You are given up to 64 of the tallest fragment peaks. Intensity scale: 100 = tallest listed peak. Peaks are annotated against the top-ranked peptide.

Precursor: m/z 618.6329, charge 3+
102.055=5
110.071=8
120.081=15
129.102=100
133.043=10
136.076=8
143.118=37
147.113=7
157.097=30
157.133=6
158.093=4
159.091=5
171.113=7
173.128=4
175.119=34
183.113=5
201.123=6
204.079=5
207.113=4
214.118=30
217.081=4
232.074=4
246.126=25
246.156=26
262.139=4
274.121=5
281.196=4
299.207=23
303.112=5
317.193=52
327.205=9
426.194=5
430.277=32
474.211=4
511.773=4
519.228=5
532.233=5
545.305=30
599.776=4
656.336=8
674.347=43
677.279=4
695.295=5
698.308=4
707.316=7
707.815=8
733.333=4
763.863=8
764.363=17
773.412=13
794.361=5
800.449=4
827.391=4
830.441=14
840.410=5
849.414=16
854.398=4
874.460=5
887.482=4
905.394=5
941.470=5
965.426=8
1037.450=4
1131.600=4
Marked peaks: y_1 = 175.119 | y_2 = 246.156 | y_3 = 317.193 | y_4 = 430.277 | y_5 = 545.305 | y_6 = 674.347 | y_7 = 773.412 | y_8 = 874.460 | b_2 = 157.097 | b_3 = 214.118 | b_4 = 327.205 | y_1-NH3 = 158.093 | y_6-H2O = 656.336 | a_2 = 129.102 | a_4 = 299.207 | internal-GI-CO = 143.118 | internal-GI = 171.113 | internal-IS-CO = 173.128 | internal-IS-H2O = 183.113 | internal-IS = 201.123 | imm. E = 102.055
Putative IDs:
1. GVGIISEGNETVEDIAAR, carrying an aluminium ion in place of three protons (+23.958 Da) at an undetermined site: 0.90
Neutral mass: 1852.877 Da

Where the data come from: The biological source of the sample is Mus musculus. The sample: genotype: wild type; material: intestine; extract: integral membrane fraction (carbonate-extracted); time: adult. Enzymatic digestion was performed using trypsin.